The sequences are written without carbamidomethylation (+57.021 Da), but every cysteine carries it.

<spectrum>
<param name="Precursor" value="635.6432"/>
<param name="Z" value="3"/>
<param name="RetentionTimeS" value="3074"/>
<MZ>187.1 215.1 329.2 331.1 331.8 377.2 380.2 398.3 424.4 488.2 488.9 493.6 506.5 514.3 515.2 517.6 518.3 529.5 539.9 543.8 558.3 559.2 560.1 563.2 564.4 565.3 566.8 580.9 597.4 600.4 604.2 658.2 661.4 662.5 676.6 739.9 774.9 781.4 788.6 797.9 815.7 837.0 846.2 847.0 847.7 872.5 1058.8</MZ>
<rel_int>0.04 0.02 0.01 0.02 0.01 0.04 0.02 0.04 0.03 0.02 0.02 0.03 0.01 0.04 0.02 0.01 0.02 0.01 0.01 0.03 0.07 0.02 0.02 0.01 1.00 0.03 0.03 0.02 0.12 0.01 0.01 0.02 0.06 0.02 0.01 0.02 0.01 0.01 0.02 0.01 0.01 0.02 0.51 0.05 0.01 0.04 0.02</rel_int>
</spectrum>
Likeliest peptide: DVPDW(diox)KVGESVFHTTR, 0.85
PTMs: dioxidation on W5
Chemical formula: C84H125N23O28
Monoisotopic mass: 1903.9064 Da
Explained intensity: 78%
Cleavages seen: 9 of 15
Residues whose order the peaks leave open: P3-D4, W5-K6, G8-E9, S10-V11, T14-R16
Peaks accounted for:
mz,ion
377.2,y3
514.3,y4
661.4,y5
331.1,y5++
424.4,y7++
566.8,y10++
739.9,y12++
493.6,y12+++
846.2,y14++
597.4,y15+++
215.1,b2
872.5,b7
837.0,y14-H2O++
187.1,a2
564.4,y14+++ or b10-H2O++
662.5,y5 isotope

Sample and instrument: Source species: Sus scrofa domesticus. The sample: strain: Pietrain; material: ejaculated spermatozoa; health: mature fertile; fraction: gel band 17; extract: SDS extraction, SDS-PAGE in-gel tryptic digest. The protease used was trypsin. Acquired on LTQ Orbitrap Velos with CID. Expect fragment mass errors of up to 0.5 m/z.